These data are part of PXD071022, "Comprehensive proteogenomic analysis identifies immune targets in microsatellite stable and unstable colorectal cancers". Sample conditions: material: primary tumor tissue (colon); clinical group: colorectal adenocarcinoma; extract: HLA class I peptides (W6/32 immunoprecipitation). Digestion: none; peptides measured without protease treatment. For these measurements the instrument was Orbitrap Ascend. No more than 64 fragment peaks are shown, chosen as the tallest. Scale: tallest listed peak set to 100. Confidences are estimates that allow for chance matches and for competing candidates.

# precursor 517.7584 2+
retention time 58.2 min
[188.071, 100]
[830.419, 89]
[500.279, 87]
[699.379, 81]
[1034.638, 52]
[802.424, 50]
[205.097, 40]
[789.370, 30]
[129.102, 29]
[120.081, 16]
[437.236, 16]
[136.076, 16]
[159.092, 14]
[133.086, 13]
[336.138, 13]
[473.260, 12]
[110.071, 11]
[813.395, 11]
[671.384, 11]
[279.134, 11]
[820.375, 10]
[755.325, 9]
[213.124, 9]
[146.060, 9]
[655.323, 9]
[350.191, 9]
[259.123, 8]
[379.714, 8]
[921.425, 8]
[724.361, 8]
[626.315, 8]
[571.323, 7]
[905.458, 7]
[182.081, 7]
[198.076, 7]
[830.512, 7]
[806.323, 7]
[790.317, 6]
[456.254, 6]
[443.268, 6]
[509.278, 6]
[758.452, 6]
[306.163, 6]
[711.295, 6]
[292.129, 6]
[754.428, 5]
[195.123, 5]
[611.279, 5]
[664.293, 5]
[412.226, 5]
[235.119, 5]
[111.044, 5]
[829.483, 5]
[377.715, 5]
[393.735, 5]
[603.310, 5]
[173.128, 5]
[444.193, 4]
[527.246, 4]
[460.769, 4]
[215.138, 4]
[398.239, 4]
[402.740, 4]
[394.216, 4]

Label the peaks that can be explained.
imm(W) 159.09
y1 205.10
b2 215.14
y2 336.14
b6 2+ 350.19
b4 500.28
b5 571.32
a6 671.38
b6 699.38
a7 802.42
b7-NH3 813.40
y6 820.38
b7 830.42
y7 921.43

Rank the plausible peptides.
ITREAQMW (almost certain)

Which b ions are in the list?
b2, b4, b5, b6 and b7.

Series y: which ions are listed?
y1, y2, y6 and y7.